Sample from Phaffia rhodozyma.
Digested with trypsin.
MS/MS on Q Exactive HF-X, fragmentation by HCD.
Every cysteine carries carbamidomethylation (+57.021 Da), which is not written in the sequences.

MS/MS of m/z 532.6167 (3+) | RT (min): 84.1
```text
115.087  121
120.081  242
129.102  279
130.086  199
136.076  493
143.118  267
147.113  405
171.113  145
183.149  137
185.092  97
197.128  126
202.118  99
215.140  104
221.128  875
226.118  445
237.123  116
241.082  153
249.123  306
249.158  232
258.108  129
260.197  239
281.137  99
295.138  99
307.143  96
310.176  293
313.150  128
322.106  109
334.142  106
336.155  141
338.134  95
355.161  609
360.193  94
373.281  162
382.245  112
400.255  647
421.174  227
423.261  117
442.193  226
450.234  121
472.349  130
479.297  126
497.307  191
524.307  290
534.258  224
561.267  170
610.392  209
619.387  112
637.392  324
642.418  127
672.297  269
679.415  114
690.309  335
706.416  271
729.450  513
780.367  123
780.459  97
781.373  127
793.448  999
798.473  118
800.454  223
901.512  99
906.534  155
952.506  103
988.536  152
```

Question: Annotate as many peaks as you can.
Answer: 793.448 (y7+); 221.128 (a2+); 355.161 (PQE internal); 729.450 (y7-CH4SO+); 147.113 (y1+); 690.309 (b6+); 249.123 (b2+); 129.102 (y1-H2O+); 706.416 (y6+); 672.297 (b6-H2O+); 120.081 (imm(F)); 260.197 (y2+); 421.174 (SSM(ox)V internal); 442.193 (SPQE internal); 130.086 (y1-NH3+); 561.267 (b5+); 373.281 (y3+); 906.534 (y8+); 336.155 (b3+); 472.349 (y4+); 313.150 (SPQ internal); 642.418 (y6-CH4SO+); 619.387 (y5+); 322.106 (SSM(ox) internal); 334.142 (SM(ox)V internal); 295.138 (SPQ-H2O internal); 360.193 (M(ox)VL internal)

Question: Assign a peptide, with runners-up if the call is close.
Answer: TFSPQEISSM(ox)VLIK (0.99)
Likely co-fragmented peptide: KGTIPLSTYLTIYK, 3+, precursor 533.31. Ions: 310.176 (y2+); 400.255 (b4+); 423.261 (y3+); 497.307 (b5+); 524.307 (y4+); 610.392 (b6+); 637.392 (y5+); 798.473 (b8+); 800.454 (y6+); 988.536 (y8+)